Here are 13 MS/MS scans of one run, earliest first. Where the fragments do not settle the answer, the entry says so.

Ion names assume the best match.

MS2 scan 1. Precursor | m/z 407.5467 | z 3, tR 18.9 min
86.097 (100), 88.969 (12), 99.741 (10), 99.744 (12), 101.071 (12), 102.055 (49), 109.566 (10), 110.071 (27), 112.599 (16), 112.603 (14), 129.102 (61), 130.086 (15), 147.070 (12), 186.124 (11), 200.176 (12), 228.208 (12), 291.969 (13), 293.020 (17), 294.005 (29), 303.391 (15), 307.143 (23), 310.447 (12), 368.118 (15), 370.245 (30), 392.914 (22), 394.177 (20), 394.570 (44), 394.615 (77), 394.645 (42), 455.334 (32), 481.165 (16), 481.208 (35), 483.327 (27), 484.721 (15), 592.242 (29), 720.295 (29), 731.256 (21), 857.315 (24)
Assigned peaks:
- 86.097: imm. L/I
- 101.071: imm. Q
- 102.055: imm. E
- 129.102: y_1-H2O+
- 130.086: y_1-NH3+
- 200.176: a_2+
- 307.143: y_2+
- 370.245: b_4+
- 394.177: y_3+
- 455.334: a_5+
- 481.208: y_4+
- 483.327: b_5+
- 592.242: y_5-NH3+
- 720.295: y_6-H2O+
What it could be: {"KVAAIEQSSC(+57.02)K": "99%"}
From protein: Putative thioredoxin-like protein (A0A3Q0KNS8)

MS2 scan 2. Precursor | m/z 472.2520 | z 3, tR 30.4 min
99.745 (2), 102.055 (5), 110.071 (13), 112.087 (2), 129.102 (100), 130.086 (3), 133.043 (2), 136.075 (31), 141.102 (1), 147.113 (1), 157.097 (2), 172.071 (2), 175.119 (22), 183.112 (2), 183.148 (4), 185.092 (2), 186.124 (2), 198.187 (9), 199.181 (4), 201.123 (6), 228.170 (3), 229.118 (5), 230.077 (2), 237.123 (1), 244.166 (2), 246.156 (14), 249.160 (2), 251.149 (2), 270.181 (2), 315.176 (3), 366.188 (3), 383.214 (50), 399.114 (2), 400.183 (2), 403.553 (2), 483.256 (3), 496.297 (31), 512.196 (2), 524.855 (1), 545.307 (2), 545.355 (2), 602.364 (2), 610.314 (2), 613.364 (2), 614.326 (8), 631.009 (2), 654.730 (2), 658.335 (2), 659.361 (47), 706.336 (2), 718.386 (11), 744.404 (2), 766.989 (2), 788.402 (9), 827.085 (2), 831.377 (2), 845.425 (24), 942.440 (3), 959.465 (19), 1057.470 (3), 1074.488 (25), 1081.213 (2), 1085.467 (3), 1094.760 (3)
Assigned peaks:
- 102.055: imm. E
- 110.071: imm. H
- 112.087: imm. R-NH3
- 136.075: imm. Y
- 172.071: NG internal
- 175.119: y_1+
- 201.123: LD-CO internal
- 228.170: b_2+
- 229.118: LD internal
- 230.077: DN internal
- 246.156: y_2+
- 251.149: IH internal
- 366.188: y_3-NH3+
- 383.214: y_3+
- 400.183: LDNG internal
- 496.297: y_4+
- 610.314: b_6-NH3+
- 658.335: y_11++
- 659.361: y_5+
- 788.402: y_6+
- 845.425: y_7+
- 942.440: y_8-NH3+
- 959.465: y_8+
- 1057.470: y_9-NH3+
- 1074.488: y_9+
What it could be: {"VKLDNGEYIHAR": "99%"}
From protein: Cysteine protease inhibitor (Cys, Q7YW72)

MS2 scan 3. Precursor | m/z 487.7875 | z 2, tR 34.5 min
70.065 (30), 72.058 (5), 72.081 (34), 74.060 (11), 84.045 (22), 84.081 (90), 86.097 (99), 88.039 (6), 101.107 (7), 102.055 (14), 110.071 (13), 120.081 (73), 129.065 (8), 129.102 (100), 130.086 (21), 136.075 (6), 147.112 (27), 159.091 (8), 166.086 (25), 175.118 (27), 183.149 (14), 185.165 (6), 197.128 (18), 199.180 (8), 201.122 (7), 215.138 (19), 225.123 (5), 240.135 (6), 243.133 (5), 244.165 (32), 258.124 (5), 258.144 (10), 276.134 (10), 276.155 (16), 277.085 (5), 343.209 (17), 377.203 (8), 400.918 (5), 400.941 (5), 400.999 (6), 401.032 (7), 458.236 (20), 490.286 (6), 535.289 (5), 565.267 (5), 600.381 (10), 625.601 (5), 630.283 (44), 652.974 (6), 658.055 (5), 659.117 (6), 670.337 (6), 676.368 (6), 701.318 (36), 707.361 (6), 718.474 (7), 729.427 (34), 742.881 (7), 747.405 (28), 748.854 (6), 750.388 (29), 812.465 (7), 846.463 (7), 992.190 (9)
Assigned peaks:
- 72.081: imm. V
- 74.060: imm. T
- 84.045: imm. E-H2O
- 84.081: imm. K-NH3
- 86.097: imm. L/I
- 101.107: a_1+
- 102.055: imm. E
- 129.102: y_1-H2O+
- 130.086: y_1-NH3+
- 147.112: y_1+
- 159.091: imm. W
- 258.144: y_2-H2O+
- 276.155: y_2+
- 377.203: y_3+
- 490.286: y_4+
- 676.368: y_5+
- 747.405: y_6+
- 846.463: y_7+
What it could be: {"KVAWLTEK": "99%"}
From protein: RNA helicase (G4VEF4)

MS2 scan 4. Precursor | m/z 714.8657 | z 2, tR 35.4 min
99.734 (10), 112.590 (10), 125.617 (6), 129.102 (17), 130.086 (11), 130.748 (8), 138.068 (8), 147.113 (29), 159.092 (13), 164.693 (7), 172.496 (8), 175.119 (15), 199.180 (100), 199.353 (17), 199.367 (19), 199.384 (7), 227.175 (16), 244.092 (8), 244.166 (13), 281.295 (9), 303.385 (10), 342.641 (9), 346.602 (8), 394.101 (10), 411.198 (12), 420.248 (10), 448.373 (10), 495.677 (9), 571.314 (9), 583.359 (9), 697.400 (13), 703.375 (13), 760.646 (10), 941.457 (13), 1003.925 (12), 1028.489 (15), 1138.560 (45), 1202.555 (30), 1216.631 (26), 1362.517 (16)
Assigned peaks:
- 129.102: y_1-H2O+
- 130.086: y_1-NH3+
- 147.113: y_1+
- 199.180: a_2+
- 227.175: b_2+
- 420.248: y_4+
- 941.457: y_9+
- 1028.489: y_10+
- 1138.560: y_12-CH4SO+
- 1202.555: y_12+
What it could be: {"LLSSSSSSM(+15.99)LSVSK": "90%"}
From protein: Ge1_WD40 domain-containing protein (A0A3Q0KLN6)

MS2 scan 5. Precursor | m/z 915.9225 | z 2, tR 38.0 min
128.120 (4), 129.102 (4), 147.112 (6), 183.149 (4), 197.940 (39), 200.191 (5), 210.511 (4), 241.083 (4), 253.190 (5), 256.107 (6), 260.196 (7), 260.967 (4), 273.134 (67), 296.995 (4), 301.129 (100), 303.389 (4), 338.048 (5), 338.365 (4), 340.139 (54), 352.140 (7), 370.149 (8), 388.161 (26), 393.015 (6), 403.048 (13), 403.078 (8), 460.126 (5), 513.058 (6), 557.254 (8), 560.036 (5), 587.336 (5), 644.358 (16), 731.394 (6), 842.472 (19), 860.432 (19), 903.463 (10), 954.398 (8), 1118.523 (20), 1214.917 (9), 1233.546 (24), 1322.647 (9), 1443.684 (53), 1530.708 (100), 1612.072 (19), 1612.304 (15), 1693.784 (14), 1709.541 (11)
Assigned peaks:
- 129.102: y_1-H2O+
- 147.112: y_1+
- 260.196: y_2+
- 273.134: a_2+
- 301.129: b_2+
- 370.149: b_3-H2O+
- 388.161: b_3+
- 587.336: y_5+
- 644.358: y_6+
- 731.394: y_7+
- 860.432: y_8+
- 1118.523: y_10+
- 1233.546: y_11+
- 1443.684: y_13+
- 1530.708: y_14+
- 1693.784: y_15+
What it could be: {"HYSPIDEEESGPTEIK": "99%"}
From protein: Proliferation-associated protein 2G4, 38kDa (M24 family) (A0A3Q0KPU0)

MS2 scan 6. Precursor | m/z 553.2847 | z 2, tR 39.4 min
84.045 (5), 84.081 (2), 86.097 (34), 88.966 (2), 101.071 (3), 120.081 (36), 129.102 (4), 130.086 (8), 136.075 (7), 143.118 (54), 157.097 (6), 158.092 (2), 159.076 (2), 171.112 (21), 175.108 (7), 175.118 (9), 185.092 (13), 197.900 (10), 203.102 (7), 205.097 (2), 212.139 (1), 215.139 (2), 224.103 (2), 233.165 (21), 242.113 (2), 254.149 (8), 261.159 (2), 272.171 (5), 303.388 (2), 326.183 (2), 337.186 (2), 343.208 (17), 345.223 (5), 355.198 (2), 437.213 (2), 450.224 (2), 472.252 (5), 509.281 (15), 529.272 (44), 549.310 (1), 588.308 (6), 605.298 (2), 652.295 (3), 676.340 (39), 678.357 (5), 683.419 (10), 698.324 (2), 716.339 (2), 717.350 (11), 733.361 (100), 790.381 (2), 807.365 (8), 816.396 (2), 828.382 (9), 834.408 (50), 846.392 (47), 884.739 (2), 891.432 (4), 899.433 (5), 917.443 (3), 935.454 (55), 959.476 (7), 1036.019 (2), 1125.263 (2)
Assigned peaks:
- 84.045: imm. E-H2O
- 86.097: imm. L/I
- 120.081: imm. F
- 143.118: a_2+
- 158.092: y_1-NH3+
- 159.076: TG internal
- 171.112: b_2+
- 175.108: TT-CO internal
- 175.118: y_1+
- 185.092: TT-H2O internal
- 203.102: TT internal
- 205.097: GF internal
- 215.139: IT internal
- 254.149: b_3-H2O+
- 272.171: y_2+
- 326.183: y_3-NH3+
- 343.208: y_3+
- 355.198: b_4-H2O+
- 472.252: y_4+
- 529.272: y_5+
- 676.340: y_6+
- 716.339: y_7-NH3+
- 733.361: y_7+
- 917.443: y_9-H2O+
- 935.454: y_9+
What it could be: {"GITTGFGEAPR": "99%"}
From protein: Derlin (C4QDC9)
Likely co-fragmented peptide: FLEENEGLR, 2+, precursor 553.78. Ions: b_2+ 261.159, y_3+ 345.223, y_5+ 588.308, y_6+ 717.350, y_7+ 846.392, y_8+ 959.476

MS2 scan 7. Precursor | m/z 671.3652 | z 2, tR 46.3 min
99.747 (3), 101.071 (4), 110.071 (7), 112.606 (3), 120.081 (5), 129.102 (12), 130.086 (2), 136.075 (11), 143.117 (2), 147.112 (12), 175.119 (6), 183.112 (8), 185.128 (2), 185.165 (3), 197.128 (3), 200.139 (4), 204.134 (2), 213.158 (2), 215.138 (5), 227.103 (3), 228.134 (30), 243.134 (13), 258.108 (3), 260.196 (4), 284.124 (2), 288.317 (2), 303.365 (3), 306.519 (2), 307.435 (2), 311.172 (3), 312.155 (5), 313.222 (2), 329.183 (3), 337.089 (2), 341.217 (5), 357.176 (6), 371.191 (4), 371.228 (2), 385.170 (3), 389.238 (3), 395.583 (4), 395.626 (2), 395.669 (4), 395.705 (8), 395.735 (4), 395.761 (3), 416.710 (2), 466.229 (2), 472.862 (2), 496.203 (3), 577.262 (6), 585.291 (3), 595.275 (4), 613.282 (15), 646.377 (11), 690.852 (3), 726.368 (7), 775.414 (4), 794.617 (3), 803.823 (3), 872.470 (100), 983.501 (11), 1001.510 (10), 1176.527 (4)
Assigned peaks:
- 101.071: a_2+
- 129.102: y_1-H2O+
- 130.086: y_1-NH3+
- 147.112: y_1+
- 185.165: VL-CO internal
- 200.139: a_3+
- 213.158: VL internal
- 215.138: LE-CO internal
- 227.103: EP internal
- 228.134: b_3+
- 243.134: LE internal
- 260.196: y_2+
- 284.124: PEG internal
- 313.222: a_4+
- 341.217: b_4+
- 371.228: y_3-H2O+
- 385.170: PEGT internal
- 389.238: y_3+
- 613.282: PEGTVE internal
- 646.377: y_6+
- 775.414: y_7+
- 872.470: y_8+
- 983.501: y_9-H2O+
- 1001.510: y_9+
What it could be: {"AGVLEPEGTVEIK": "99%"}
From protein: Acetyl-CoA carboxylase (A0A3Q0KKN1)

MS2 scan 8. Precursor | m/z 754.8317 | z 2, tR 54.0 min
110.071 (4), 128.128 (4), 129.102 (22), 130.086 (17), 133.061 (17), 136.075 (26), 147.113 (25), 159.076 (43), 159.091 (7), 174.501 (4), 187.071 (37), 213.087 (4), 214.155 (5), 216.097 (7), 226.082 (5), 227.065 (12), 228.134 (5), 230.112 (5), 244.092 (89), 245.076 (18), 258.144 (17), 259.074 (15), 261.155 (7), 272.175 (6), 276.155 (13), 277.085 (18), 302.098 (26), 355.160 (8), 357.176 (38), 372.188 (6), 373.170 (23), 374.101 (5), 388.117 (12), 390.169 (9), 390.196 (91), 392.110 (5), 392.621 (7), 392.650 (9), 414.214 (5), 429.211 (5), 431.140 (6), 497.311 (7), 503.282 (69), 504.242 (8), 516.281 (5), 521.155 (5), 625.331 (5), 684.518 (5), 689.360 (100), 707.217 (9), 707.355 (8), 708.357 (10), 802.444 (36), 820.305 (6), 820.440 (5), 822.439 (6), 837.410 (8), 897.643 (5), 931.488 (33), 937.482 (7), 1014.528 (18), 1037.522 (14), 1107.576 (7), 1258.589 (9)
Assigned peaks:
- 129.102: y_1-H2O+
- 130.086: y_1-NH3+
- 147.113: y_1+
- 159.076: a_2+
- 159.091: imm. W
- 187.071: b_2+
- 216.097: NE-CO internal
- 226.082: NE-H2O internal
- 227.065: DE-H2O internal
- 228.134: IN internal
- 244.092: NE internal
- 245.076: DE internal
- 258.144: y_2-H2O+
- 259.074: EM(+15.99)-H2O internal
- 276.155: y_2+
- 277.085: EM(+15.99) internal
- 302.098: b_3+
- 357.176: INE internal
- 372.188: y_3-H2O+
- 373.170: y_3-NH3+
- 374.101: DEM(+15.99)-H2O internal
- 390.169: M(+15.99)EL internal
- 390.196: y_3+
- 392.110: DEM(+15.99) internal
- 414.214: WIN internal
- 429.211: ELW internal
- 431.140: b_4+
- 503.282: y_4+
- 521.155: DEM(+15.99)E internal
- 689.360: y_5+
- 707.217: b_6+
- 802.444: y_6+
- 820.305: b_7+
- 931.488: y_7+
- 1014.528: y_8-CH4SO+
- 1258.589: y_10-CH4SO+
What it could be: {"DADEM(+15.99)ELWINEK": "99%"}
From protein: Spectrin alpha chain (A0A5K4F8H0)

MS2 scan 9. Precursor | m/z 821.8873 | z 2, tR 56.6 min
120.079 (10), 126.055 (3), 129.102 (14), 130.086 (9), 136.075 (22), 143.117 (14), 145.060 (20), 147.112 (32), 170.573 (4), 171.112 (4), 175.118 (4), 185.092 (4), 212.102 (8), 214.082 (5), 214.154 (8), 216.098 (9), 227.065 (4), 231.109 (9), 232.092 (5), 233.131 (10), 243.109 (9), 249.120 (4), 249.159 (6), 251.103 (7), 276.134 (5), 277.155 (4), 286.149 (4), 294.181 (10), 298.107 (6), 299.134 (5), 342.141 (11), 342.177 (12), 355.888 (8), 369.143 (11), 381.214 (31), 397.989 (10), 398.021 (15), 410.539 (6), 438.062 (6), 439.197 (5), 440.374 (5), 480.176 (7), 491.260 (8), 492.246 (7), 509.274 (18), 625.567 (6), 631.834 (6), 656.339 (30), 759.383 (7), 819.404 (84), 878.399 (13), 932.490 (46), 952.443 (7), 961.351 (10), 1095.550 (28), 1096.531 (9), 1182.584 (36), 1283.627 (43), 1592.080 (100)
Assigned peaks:
- 120.079: imm. F
- 129.102: y_1-H2O+
- 130.086: y_1-NH3+
- 136.075: imm. Y
- 145.060: b_2+
- 147.112: y_1+
- 214.082: b_3-H2O+
- 216.098: SQ internal
- 232.092: b_3+
- 251.103: SY internal
- 276.134: FQ internal
- 277.155: y_2-NH3+
- 294.181: y_2+
- 342.141: b_4-H2O+
- 381.214: y_3+
- 439.197: YFQ internal
- 491.260: y_4-H2O+
- 492.246: y_4-NH3+
- 509.274: y_4+
- 656.339: y_5+
- 819.404: y_6+
- 932.490: y_7+
- 1095.550: y_8+
- 1182.584: y_9+
- 1283.627: y_10+
What it could be: {"SGSQTSYIYFQSFK": "99%"}

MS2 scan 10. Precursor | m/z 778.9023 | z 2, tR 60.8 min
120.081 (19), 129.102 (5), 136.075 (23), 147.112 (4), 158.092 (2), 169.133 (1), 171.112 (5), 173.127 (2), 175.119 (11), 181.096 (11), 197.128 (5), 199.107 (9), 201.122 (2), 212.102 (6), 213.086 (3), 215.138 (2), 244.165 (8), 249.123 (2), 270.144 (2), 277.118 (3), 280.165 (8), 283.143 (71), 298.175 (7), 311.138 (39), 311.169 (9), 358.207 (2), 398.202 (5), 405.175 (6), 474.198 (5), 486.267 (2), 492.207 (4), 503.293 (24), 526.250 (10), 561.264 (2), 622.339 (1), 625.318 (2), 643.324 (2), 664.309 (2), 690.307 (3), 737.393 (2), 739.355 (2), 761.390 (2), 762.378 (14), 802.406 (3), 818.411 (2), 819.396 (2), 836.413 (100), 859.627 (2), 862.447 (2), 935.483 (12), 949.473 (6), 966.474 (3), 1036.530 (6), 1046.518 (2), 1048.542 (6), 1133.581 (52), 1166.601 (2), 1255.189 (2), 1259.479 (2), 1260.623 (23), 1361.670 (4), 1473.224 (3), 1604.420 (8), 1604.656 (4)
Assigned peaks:
- 120.081: imm. F
- 129.102: y_1-H2O+
- 136.075: imm. Y
- 147.112: y_1+
- 169.133: VP-CO internal
- 171.112: PT-CO internal
- 173.127: TV-CO internal
- 181.096: PT-H2O internal
- 197.128: VP internal
- 199.107: PT internal
- 201.122: TV internal
- 212.102: PN internal
- 280.165: PTV-H2O internal
- 283.143: a_2+
- 298.175: PTV internal
- 311.138: b_2+
- 311.169: VPN internal
- 398.202: PNVS internal
- 526.250: y_4+
- 561.264: PNVSY internal
- 625.318: y_5+
- 690.307: PNVSYE internal
- 739.355: y_6+
- 836.413: y_7+
- 935.483: y_8+
- 1036.530: y_9+
- 1133.581: y_10+
What it could be: {"YFIPTVPNVSYEK": "99%"}

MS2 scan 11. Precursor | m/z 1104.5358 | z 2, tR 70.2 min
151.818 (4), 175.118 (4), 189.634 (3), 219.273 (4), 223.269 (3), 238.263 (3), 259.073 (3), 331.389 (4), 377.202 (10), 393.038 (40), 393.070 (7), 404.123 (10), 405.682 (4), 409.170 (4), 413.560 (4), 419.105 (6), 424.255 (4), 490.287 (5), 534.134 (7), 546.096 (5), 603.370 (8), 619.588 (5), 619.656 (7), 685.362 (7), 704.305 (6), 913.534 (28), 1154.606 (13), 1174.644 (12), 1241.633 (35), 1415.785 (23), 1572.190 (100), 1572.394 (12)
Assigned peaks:
- 259.073: b_2-H2O+
- 377.202: y_3+
- 404.123: C(+57.02)DQ internal
- 419.105: b_3-H2O+
- 424.255: PNVL internal
- 490.287: y_4+
- 534.134: b_4-H2O+
- 603.370: y_5+
- 913.534: y_8+
- 1174.644: y_10+
- 1415.785: y_12+
What it could be: {"EM(+15.99)C(+57.02)DQIIQFNPNVLITEK": "90%"}
From protein: T-complex protein 1 subunit gamma (A0A3Q0KEY1)

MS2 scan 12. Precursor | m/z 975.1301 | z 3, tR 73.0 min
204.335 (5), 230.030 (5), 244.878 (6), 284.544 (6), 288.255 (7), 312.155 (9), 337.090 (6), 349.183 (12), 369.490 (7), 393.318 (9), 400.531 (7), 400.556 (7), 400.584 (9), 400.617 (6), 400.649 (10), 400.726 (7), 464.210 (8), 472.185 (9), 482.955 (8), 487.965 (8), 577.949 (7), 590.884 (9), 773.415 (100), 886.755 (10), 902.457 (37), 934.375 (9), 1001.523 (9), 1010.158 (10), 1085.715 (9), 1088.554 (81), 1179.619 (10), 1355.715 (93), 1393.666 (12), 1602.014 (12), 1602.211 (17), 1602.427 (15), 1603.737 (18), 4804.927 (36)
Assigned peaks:
- 312.155: PVD internal
- 349.183: y_3+
- 464.210: y_4+
- 472.185: C(+57.02)PVD internal
- 773.415: y_7+
- 902.457: y_8+
- 1001.523: y_9+
- 1088.554: y_10+
- 1355.715: y_13+
What it could be: {"NSGQLYAEC(+57.02)PVDSFPGISVEPVIDSSR": "90%"}
From protein: DUF1681 domain-containing protein (G4V5L5)

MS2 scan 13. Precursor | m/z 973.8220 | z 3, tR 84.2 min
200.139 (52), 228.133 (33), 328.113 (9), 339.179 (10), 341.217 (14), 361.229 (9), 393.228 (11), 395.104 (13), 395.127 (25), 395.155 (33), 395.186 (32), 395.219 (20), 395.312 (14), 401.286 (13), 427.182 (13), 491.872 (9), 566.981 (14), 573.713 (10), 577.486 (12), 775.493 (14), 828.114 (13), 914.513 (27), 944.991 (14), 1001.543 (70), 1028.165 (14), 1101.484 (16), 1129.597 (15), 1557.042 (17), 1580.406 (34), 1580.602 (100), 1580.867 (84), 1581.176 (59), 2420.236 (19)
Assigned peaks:
- 200.139: a_2+
- 228.133: b_2+
- 328.113: PDD internal
- 341.217: b_3+
- 401.286: y_3+
- 427.182: PDDV internal
- 914.513: y_8+
- 1001.543: y_9+
- 1129.597: y_10+
What it could be: {"NILPDDVPNLFSNTSYQSGPEMVILR": "60%", "another sequence or form": "40%"}

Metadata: Origin (species): Schistosoma mansoni. The sample: material: esophageal fragment of adult worm; time: adult, 45 days after mouse infection. The digestion used trypsin. Instrument of acquisition: Q Exactive HF.